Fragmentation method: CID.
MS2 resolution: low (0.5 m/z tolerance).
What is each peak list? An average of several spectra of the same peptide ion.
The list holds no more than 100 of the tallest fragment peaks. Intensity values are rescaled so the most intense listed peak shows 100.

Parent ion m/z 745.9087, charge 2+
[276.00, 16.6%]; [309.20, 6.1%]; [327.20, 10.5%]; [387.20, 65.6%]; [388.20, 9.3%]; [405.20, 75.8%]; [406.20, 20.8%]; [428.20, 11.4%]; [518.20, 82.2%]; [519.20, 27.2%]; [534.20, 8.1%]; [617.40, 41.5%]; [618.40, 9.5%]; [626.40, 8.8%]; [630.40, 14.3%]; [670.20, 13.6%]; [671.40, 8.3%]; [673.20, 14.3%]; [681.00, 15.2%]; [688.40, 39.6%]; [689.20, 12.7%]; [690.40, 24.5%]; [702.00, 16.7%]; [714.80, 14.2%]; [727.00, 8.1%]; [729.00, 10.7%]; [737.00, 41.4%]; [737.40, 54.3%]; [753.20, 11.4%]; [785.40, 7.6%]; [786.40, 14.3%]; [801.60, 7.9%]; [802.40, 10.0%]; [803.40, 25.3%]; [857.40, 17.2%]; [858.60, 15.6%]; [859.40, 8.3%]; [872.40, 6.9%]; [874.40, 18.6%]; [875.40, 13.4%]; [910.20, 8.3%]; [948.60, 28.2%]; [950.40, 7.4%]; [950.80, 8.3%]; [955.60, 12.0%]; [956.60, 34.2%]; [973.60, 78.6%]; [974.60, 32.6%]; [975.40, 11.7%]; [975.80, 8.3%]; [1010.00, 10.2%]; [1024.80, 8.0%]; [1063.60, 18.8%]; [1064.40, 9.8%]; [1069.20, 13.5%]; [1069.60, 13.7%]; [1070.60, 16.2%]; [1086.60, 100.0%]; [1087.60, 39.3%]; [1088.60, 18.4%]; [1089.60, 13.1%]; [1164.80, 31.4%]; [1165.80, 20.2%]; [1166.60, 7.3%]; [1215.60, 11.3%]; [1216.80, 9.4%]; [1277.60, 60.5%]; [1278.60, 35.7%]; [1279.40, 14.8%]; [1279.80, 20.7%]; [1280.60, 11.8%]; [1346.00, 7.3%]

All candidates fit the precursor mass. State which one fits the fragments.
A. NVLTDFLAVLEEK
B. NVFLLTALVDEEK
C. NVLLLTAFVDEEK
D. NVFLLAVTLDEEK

A.

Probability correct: 0.99
Fragment annotation:
* 405.20 = y3
* 518.20 = y4
* 617.40 = y5
* 688.40 = y6
* 801.60 = y7
* 948.60 = y8
* 1063.60 = y9
* 1164.80 = y10
* 1277.60 = y11
* 327.20 = b3
* 428.20 = b4
* 690.40 = b6
* 803.40 = b7
* 874.40 = b8
* 973.60 = b9
* 1086.60 = b10
* 1215.60 = b11
* 387.20 = y3-H2O
* 309.20 = b3-H2O
* 785.40 = b7-H2O
* 786.40 = b7-NH3
* 857.40 = b8-NH3
* 955.60 = b9-H2O
* 1069.60 = b10-NH3
* 737.40 = precursor-H2O²⁺
* 406.20 = y3 M+1
* 519.20 = y4 M+1
* 618.40 = y5 M+1
* 875.40 = b8 M+1
* 974.60 = b9 M+1
* 1064.40 = y9 M+1
* 1087.60 = b10 M+1
* 1165.80 = y10 M+1
* 1278.60 = y11 M+1